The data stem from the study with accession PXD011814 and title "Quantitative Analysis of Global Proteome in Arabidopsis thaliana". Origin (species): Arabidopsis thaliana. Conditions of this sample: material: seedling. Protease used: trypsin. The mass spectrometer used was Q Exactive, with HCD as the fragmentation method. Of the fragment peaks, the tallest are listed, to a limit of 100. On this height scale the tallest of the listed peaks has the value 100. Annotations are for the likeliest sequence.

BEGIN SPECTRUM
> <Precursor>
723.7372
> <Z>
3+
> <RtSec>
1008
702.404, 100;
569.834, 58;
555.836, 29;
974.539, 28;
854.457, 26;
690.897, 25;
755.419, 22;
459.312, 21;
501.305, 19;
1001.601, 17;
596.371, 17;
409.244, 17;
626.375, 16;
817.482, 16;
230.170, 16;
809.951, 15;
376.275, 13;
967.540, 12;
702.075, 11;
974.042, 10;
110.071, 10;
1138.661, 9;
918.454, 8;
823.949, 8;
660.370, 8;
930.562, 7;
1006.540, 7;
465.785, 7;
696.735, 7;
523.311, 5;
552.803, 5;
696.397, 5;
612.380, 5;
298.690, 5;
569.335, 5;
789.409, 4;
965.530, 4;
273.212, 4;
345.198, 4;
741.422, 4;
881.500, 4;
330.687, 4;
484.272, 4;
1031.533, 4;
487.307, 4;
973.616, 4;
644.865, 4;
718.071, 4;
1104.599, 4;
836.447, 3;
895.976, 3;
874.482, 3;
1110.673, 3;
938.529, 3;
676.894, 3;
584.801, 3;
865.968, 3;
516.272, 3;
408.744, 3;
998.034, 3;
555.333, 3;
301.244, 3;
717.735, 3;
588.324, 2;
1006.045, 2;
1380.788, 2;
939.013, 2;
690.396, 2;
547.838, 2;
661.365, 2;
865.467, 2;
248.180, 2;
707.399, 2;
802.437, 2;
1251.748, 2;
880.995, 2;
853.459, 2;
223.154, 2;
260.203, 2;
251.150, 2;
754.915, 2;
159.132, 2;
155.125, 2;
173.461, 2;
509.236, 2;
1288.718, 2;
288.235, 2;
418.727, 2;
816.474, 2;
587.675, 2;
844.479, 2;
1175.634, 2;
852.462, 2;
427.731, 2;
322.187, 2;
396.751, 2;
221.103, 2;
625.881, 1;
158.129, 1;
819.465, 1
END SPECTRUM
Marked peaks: 110.07 = imm H, 230.17 = whole tag, 298.69 = y3-CH4SO²⁺, 322.19 = internal-LAH, 330.69 = y3²⁺, 345.20 = b1, 376.28 = y1, 409.24 = b3²⁺, 459.31 = y2-CH4SO, 465.79 = b4²⁺, 484.27 = y6-CH4SO²⁺, 501.31 = b5²⁺, 509.24 = internal-HIEE, 516.27 = y6²⁺, 523.31 = y2, 552.80 = y7-CH4SO²⁺, 569.83 = b6²⁺, 584.80 = y7²⁺, 596.37 = y3-CH4SO, 626.38 = b7²⁺, 660.37 = y3, 690.90 = b8²⁺, 702.40 = precursor-CH4SO³⁺, 717.74 = precursor-H2O³⁺, 718.07 = precursor-H2O³⁺ 13C, 755.42 = b9²⁺, 789.41 = y4, 817.48 = b3, 823.95 = b10²⁺, 854.46 = y5-CH4SO, 918.45 = y5, 930.56 = b4, 967.54 = y6-CH4SO, 1001.60 = b5, 1031.53 = y6, 1104.60 = y7-CH4SO, 1110.67 = a6, 1138.66 = b6, 1175.63 = y8-CH4SO, 1251.75 = b7, 1288.72 = y9-CH4SO, 1380.79 = b8
ID: (tmt)-DK(tmt)DLAHIEEHM(ox)K(tmt)
Chance of being right: 0.99
PTMs: a TMT 6/10/11-plex tag on the N-terminus, a TMT 6/10/11-plex tag on K2, oxidation on M11 and a TMT 6/10/11-plex tag on K12
Elemental formula: C86[13C]12H160N21[15N]3O28S
Calculated mass: 2168.1868 Da
Precursor mass error: +1.4 ppm
Bonds covered: 10 of 11
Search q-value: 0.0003
Neutral mass: 2168.190 Da
Order taken from the database: K2-D3